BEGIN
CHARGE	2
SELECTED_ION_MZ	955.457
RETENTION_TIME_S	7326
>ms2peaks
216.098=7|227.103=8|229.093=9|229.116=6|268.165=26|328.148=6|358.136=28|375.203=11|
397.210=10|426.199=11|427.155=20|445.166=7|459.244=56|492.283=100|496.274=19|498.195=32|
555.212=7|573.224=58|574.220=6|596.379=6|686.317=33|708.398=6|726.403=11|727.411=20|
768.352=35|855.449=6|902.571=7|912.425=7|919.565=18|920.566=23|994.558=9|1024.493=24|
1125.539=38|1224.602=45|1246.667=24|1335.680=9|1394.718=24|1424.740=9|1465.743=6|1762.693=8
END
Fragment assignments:
216.098 → internal SAG
229.093 → b2
358.136 → b3
427.155 → b4-H2O
445.166 → b4
492.283 → y4
498.195 → b5-H2O
555.212 → b6-H2O
573.224 → b6
686.317 → b7
768.352 → b8-NH3
1024.493 → y10
1125.539 → y11
1224.602 → y12
1394.718 → y14
1465.743 → y15
Potential peptides:
#1 [Carbamyl]-GQESAGIVTSDGSSVPTFK [very strong]
Modifications: carbamylation on the N-terminus | Chemical formula: C80H128N22O32 | Intensity explained: 59% | Bond coverage: 9 of 18 | Taxon: Homo sapiens

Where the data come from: Biological source: Homo sapiens. Recorded for this sample: run type: fraction series; material: cell lysate tryptic digest; method: 2D SCX-RP UHPLC-MS/MS, long gradients; fraction: SCX flow-through. For digestion, trypsin was used. The peptide ions were fragmented by HCD.